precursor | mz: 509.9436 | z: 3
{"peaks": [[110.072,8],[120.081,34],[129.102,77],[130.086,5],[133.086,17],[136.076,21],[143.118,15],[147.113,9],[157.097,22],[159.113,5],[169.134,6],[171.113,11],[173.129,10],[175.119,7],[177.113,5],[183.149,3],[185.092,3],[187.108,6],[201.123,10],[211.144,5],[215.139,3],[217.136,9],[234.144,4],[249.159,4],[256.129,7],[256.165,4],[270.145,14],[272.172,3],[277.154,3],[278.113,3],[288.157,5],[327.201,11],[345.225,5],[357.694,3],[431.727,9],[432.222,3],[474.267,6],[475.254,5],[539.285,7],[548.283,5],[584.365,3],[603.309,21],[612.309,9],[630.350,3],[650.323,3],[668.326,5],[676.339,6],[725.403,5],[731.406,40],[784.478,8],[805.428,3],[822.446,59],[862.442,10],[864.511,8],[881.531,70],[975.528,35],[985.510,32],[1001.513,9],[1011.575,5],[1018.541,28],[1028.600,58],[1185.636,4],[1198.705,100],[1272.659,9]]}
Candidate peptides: {"GVVSSIYPLHEAQK": 0.99}
Elemental formula: C69H110N18O21
Theoretical neutral mass: 1526.8093 Da
Error: -0.2 ppm
Share of listed intensity explained: 32%
Source protein: Anoctamin (NEMVEDRAFT_v1g10892, A7STD6)
Order taken from the database: G1-V2, S5-I6, P8-L9, E11-Q13
Matched peaks: [(147.113, "y1"), (475.254, "y4"), (612.309, "y5"), (822.446, "y7"), (985.510, "y8"), (1185.636, "y10"), (1272.659, "y11"), (157.097, "b2"), (256.165, "b3"), (130.086, "y1-NH3"), (805.428, "y7-NH3"), (129.102, "a2"), (270.145, "internal SSI-H2O"), (288.157, "internal SSI"), (548.283, "internal PLHEA"), (676.339, "internal PLHEAQ"), (110.072, "imm H"), (136.076, "imm Y")]

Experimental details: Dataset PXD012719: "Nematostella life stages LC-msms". In terms of species, the sample is from Nematostella vectensis. Proteins were subjected to digestion with trypsin. Instrument | Q Exactive. Charge deconvolution was applied to those fragments whose charge was readable.